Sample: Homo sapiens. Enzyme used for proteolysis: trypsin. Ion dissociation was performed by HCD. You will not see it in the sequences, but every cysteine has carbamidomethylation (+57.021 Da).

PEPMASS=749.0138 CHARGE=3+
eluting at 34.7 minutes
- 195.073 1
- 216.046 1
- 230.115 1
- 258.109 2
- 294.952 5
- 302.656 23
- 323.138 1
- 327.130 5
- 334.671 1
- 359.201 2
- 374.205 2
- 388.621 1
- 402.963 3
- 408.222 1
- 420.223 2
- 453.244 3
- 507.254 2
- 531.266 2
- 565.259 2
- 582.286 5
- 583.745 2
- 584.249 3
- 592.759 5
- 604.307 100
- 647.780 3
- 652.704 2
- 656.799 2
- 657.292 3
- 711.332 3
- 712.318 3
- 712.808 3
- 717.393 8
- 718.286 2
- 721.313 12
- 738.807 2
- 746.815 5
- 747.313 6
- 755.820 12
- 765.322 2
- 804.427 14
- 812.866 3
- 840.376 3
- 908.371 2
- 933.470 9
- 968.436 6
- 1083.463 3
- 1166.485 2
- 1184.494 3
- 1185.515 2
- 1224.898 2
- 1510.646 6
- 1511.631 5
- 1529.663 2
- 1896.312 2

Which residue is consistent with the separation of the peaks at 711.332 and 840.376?
The separation is 129.044, consistent with glutamate (E) at residue mass 129.043.

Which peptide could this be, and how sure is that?
QGPGLEEEQDTQESLPSSTGR (prob. 0.99)

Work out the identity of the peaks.
420.223 is y4 | 507.254 is y5 | 604.307 is y6 | 302.656 is y6(2+) | 717.393 is y7 | 359.201 is y7(2+) | 804.427 is y8 | 933.470 is y9 | 531.266 is y10(2+) | 453.244 is b5 | 582.286 is b6 | 711.332 is b7 | 840.376 is b8 | 968.436 is b9 | 1083.463 is b10 | 1184.494 is b11 | 323.138 is b4-NH3 | 565.259 is b6-NH3 | 1166.485 is b11-H2O | 1510.646 is b14-H2O | 1511.631 is b14-NH3 | 230.115 is TQ internal | 258.109 is EQ internal

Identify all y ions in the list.
y4, y5, y6, y7, y8, y9 and y10.

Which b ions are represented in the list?
b5, b6, b7, b8, b9, b10 and b11.

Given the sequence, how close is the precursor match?
Error in ppm: +2.4 (calculated m/z 749.0120).

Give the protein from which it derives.
Serine/threonine-protein kinase SIK1 (SIK1, P57059), residues 450 to 470.